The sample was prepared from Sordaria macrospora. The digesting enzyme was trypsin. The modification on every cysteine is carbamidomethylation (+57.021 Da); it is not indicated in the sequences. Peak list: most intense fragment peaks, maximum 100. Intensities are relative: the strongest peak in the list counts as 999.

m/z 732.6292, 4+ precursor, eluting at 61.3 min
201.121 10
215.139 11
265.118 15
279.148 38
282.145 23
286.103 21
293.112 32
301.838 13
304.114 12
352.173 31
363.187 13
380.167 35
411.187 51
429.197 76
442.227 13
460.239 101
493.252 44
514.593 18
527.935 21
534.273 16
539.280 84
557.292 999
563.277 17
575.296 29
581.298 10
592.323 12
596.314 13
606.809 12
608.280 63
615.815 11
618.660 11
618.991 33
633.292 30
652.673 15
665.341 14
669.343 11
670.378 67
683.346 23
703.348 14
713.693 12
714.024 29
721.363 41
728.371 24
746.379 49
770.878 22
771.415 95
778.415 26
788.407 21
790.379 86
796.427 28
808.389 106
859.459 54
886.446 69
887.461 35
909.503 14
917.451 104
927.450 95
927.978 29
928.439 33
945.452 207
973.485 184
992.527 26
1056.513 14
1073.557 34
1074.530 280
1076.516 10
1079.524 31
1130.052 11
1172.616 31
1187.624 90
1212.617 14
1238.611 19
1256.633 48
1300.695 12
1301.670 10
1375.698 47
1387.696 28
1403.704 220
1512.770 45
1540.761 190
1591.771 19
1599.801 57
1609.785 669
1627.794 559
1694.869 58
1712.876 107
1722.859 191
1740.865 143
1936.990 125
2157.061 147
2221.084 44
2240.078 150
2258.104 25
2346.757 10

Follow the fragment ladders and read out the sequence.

Since the precursor at m/z 732.6292 has charge 4+, its neutral mass is 2926.488 Da.

y series, C-terminal end first, starting from the mass of water plus a proton (19.018):
y? 363.187: +344.169 = an open gap
y? 460.239: +97.052 = P
y? 557.292: +97.053 = P
y? 670.378: +113.086 = L/I
y? 771.415: +101.037 = T
y? 886.446: +115.031 = D
y? 973.485: +87.039 = S
y? 1074.530: +101.045 = T
y? 1187.624: +113.094 = L/I
y? 1300.695: +113.071 = L/I
Mass difference, last y ion to MH+: 1626.80 = an open gap

The b ladder begins at 1.007 (a proton) and is read from the N-terminus:
b? 380.167: +379.160 = an open gap
b? 493.252: +113.085 = L/I
b? 608.280: +115.028 = D
b? 721.363: +113.083 = L/I
b? 808.389: +87.026 = S
b? 945.452: +137.063 = H
b? 1256.633: +311.181 = an open gap
b? 1403.704: +147.071 = F
b? 1540.761: +137.057 = H
b? 1627.794: +87.033 = S
b? 1740.865: +113.071 = L/I
b? 2157.061: +416.196 = an open gap
b? 2258.104: +101.043 = T

The steps fix {379.160}LDLSH{311.181}FHSLLTSDTLPP{344.169}, where a mass stands for residues that they leave open. L = Leu or Ile.

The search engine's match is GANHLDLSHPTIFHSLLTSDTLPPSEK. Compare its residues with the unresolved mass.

The gap of 379.160 is GANH, calculated 379.160.
The gap of 311.181 is PTI, calculated 311.185.
The gap of 344.169 is SEK, calculated 344.170.
Total: 2926.482 Da calculated, 2926.488 Da from the precursor.

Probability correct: 99%
Ions assigned:
ion	m/z
y3	363.187
y4	460.239
y5	557.292
y5++	279.148
y6	670.378
y7	771.415
y8	886.446
y9	973.485
y10	1074.530
y11	1187.624
y12	1300.695
b4	380.167
b5	493.252
b6	608.280
b7	721.363
b8	808.389
b9	945.452
b12	1256.633
b13	1403.704
b14	1540.761
b14++	770.878
b15	1627.794
b16	1740.865
b17+++	618.660
b20	2157.061
b21	2258.104
y4-H2O	442.227
y5-H2O	539.280
y10-H2O	1056.513
b7-H2O	703.348
b7-H2O++	352.173
b8-H2O	790.379
b9-H2O	927.450
b9-NH3	928.439
b11-H2O++	563.277
b12-H2O	1238.611
b15-H2O	1609.785
b16-H2O	1722.859
b18-H2O	1936.990
b21-H2O	2240.078
a9	917.451
a14	1512.770
a15	1599.801
a16	1712.876
prec-NH3++++	728.371
internal-LS	201.121
internal-TI	215.139
internal-PPS	282.145
internal-TSD-H2O	286.103
internal-TSD	304.114
internal-PPSE	411.187
internal-PTIFH	596.314
internal-PTIFHS	683.346